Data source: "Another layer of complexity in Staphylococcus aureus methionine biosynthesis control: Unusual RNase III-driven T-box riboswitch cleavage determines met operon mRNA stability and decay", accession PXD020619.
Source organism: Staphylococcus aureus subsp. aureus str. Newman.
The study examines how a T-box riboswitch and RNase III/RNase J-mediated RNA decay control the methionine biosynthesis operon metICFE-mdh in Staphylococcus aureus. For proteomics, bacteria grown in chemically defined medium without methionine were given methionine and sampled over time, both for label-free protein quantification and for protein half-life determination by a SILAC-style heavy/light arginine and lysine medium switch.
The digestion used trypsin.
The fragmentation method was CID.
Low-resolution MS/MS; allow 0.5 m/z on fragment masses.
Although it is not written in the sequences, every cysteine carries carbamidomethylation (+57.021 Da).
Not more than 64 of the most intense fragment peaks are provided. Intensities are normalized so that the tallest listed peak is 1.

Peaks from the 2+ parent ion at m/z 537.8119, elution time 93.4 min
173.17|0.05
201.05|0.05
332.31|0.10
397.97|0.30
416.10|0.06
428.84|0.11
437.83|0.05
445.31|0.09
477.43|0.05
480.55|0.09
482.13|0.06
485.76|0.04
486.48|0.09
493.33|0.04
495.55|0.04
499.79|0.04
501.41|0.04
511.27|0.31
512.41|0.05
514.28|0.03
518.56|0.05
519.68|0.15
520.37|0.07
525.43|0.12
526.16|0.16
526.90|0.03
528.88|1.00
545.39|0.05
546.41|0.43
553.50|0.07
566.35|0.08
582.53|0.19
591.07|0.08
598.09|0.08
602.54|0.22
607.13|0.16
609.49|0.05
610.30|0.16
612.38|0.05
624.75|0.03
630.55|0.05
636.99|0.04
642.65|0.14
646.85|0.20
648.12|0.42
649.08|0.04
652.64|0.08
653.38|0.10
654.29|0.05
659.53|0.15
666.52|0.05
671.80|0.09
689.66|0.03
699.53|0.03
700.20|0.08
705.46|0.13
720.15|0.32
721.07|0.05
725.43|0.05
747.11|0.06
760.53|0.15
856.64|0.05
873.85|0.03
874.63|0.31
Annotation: a2 173.17; y2 332.31; y7-18^2+ 428.84; y7^2+ 437.83; y3 445.31; a5 501.41; b5-18 511.27; precursor-18^2+ 528.88; y4 546.41; b6-18 612.38; b6 630.55; y5 659.53; b7-18 725.43; y6 760.53; y7-18 856.64; y7 874.63
Call: SLNTLTIFR(+10) (almost certain, 99%)
Mods: a heavy SILAC label on R9; Calculated mass: 1073.6109 Da; Error: -1.5 ppm; Backbone bonds with an ion: 6 of 8; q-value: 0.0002; Protein match: Glycerol uptake operon antiterminator regulatory protein (glpP, A0A0H3K8F7); Residues: 95-103; Organism: Staphylococcus aureus; Precursor neutral mass: 1073.609 Da